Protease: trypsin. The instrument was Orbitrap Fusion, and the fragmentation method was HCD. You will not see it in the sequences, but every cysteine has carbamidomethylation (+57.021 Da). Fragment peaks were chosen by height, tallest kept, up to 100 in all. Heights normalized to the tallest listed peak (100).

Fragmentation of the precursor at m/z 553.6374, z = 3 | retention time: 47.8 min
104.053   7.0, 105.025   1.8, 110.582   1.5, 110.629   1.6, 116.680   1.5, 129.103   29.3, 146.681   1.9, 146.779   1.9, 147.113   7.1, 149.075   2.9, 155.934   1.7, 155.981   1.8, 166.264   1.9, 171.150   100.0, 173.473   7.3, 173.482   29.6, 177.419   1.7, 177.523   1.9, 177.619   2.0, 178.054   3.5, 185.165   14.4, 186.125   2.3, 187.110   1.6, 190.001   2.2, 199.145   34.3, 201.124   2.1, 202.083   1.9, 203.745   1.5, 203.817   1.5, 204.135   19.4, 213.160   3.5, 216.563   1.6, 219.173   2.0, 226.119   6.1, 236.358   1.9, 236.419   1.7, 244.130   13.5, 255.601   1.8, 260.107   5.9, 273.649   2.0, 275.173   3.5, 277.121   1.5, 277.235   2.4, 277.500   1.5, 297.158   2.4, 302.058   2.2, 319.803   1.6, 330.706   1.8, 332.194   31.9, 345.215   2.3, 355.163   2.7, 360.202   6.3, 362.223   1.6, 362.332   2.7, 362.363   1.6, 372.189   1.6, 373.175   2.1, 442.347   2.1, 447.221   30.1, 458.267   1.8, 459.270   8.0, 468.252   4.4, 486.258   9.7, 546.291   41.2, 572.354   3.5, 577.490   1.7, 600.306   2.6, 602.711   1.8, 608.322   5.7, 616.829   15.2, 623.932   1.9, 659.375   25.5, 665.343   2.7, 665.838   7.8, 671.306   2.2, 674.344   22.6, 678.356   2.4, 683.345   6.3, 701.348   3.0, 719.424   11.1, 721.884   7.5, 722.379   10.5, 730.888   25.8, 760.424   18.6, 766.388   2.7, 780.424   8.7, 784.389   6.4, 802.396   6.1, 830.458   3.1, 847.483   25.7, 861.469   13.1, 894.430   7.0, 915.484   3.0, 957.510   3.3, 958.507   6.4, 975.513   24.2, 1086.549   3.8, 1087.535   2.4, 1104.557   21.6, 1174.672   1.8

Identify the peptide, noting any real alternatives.
VVIDKENTTIVDGAGK, probability 0.99

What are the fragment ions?
129.103 y(1)-H2O, 147.113 y(1), 171.150 a(2), 185.165 int(VI-CO), 186.125 y(2)-H2O, 187.110 y(2)-NH3, 199.145 b(2), 204.135 y(2), 213.160 int(VI), 244.130 int(DK), 273.649 y(6)^2, 275.173 y(3), 332.194 y(4), 355.163 int(DKE-H2O), 372.189 int(KEN), 373.175 int(DKE), 447.221 y(5), 486.258 int(IDKE), 546.291 y(6), 608.322 y(12)-NH3^2, 616.829 y(12)^2, 659.375 y(7), 665.343 y(13)-H2O^2, 674.344 y(13)^2, 721.884 y(14)-H2O^2, 722.379 y(14)-NH3^2, 730.888 y(14)^2, 760.424 y(8), 780.424 y(15)^2, 861.469 y(9), 957.510 y(10)-H2O, 975.513 y(10), 1086.549 y(11)-H2O, 1087.535 y(11)-NH3, 1104.557 y(11)

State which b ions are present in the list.
b2.

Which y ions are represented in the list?
y1, y2, y3, y4, y5, y6, y7, y8, y9, y10, y11, y12, y13, y14 and y15.

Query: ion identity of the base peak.
It is a(2) at m/z 171.150: the first 2 residues (VV), charge 1+, minus CO.